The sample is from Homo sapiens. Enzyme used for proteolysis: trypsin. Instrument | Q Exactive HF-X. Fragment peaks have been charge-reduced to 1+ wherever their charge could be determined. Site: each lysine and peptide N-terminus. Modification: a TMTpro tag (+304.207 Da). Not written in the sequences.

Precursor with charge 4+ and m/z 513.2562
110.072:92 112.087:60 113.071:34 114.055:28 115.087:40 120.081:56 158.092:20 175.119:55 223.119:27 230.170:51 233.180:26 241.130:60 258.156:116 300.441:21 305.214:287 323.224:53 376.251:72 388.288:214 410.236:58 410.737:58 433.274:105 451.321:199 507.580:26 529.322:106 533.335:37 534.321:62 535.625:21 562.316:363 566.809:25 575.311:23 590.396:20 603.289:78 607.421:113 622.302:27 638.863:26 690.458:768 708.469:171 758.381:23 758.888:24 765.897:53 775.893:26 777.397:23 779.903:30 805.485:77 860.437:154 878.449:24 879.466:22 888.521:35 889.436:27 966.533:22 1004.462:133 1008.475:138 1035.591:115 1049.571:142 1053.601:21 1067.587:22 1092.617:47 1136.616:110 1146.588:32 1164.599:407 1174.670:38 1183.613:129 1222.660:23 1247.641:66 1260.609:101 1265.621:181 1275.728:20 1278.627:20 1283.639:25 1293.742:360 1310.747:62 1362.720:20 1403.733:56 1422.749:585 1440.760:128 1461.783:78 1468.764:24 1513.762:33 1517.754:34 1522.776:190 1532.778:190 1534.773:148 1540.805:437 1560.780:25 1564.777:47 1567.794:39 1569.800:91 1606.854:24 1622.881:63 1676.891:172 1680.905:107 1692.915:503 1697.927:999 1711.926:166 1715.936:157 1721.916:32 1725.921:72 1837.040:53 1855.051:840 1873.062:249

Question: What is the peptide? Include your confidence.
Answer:
1. AGETRFT(ph)DT(ph)RK | probable, 95%

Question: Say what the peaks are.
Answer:
m/z 112.087: imm R-NH3
m/z 120.081: imm F
m/z 305.214: intact tag
m/z 376.251: b1
m/z 410.236: b5++
m/z 410.737: b5++ iso1
m/z 433.274: b2
m/z 451.321: y1
m/z 534.321: a3
m/z 562.316: b3
m/z 590.396: y2-NH3
m/z 607.421: y2
m/z 690.458: y3-H3PO4
m/z 805.485: y4-H3PO4
m/z 966.533: b6
m/z 1049.571: b7-H3PO4
m/z 1164.599: b8-H3PO4

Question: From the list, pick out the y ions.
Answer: y1 and y2.

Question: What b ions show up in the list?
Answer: b1, b2, b3, b5 and b6.